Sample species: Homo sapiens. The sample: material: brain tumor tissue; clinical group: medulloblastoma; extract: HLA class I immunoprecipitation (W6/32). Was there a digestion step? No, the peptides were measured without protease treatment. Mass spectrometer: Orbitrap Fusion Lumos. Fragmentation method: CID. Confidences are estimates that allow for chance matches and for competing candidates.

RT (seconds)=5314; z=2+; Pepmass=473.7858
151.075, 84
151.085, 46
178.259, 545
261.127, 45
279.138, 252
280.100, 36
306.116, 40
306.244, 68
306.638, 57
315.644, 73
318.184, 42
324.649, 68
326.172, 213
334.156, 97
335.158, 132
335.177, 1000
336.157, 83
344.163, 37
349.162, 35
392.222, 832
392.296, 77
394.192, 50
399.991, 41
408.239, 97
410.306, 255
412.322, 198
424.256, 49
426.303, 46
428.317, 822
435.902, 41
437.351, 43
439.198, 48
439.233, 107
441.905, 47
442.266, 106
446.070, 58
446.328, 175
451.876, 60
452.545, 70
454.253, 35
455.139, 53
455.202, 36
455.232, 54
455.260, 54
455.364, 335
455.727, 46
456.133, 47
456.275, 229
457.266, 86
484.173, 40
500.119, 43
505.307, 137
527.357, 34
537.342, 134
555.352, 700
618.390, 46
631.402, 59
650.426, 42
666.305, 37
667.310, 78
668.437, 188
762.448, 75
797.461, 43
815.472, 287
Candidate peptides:
- ALGSLILM(ox)I (95%)
Elemental formula: C43H79N9O12S
Theoretical neutral mass: 945.5569 Da
Precursor error: +0.2 ppm
Share of listed intensity explained: 33%
Bonds covered: 6 of 8
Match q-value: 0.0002
Organism: Homo sapiens
Residues whose order the peaks leave open: A1-L2, G3-S4
Annotated peaks: 261.127 y2-18; 279.138 y2; 392.222 y3; 424.256 b5-18; 442.266 b5; 505.307 y4; 527.357 a6; 537.342 b6-18; 555.352 b6; 618.390 y5; 650.426 b7-18; 668.437 b7; 762.448 y7; 797.461 b8-18; 815.472 b8